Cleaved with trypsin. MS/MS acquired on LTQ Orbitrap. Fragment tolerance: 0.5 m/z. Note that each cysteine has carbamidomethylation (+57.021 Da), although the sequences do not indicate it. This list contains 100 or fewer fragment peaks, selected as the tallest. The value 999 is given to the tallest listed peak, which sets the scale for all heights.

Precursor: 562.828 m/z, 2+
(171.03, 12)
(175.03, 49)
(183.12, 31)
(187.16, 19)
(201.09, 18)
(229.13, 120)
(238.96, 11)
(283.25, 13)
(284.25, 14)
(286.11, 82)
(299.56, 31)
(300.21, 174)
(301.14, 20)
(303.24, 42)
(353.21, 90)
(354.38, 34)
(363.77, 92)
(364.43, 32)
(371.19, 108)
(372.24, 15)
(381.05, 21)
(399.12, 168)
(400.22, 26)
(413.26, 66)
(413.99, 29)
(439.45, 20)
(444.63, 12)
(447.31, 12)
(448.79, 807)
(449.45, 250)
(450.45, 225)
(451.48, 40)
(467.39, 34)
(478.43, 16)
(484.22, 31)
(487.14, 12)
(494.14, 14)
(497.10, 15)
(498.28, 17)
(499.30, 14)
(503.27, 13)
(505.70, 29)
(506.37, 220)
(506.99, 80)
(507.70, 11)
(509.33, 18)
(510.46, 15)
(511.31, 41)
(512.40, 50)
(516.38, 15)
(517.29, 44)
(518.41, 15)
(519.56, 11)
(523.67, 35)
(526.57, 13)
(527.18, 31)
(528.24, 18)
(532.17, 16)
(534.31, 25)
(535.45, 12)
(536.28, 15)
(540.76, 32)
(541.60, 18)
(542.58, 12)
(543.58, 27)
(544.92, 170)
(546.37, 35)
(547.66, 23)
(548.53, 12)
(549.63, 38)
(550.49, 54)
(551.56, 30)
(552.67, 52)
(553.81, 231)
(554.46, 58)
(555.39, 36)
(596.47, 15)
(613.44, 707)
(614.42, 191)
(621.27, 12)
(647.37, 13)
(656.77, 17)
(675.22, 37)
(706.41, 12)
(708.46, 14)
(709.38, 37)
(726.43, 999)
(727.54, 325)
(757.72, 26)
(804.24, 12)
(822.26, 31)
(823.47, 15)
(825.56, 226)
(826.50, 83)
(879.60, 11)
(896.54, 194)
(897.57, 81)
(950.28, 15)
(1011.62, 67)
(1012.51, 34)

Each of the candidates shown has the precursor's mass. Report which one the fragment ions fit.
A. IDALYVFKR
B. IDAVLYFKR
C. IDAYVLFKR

Which one? B, IDAVLYFKR.

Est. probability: 99%
Fragment matches:
175.03 → y1
303.24 → y2
613.44 → y4
726.43 → y5
363.77 → y5++
825.56 → y6
413.26 → y6++
896.54 → y7
448.79 → y7++
1011.62 → y8
506.37 → y8++
229.13 → b2
300.21 → b3
512.40 → b5
709.38 → y5-NH3
553.81 → parent-H2O++
614.42 → y4 iso1
727.54 → y5 iso1
826.50 → y6 iso1
897.57 → y7 iso1
1012.51 → y8 iso1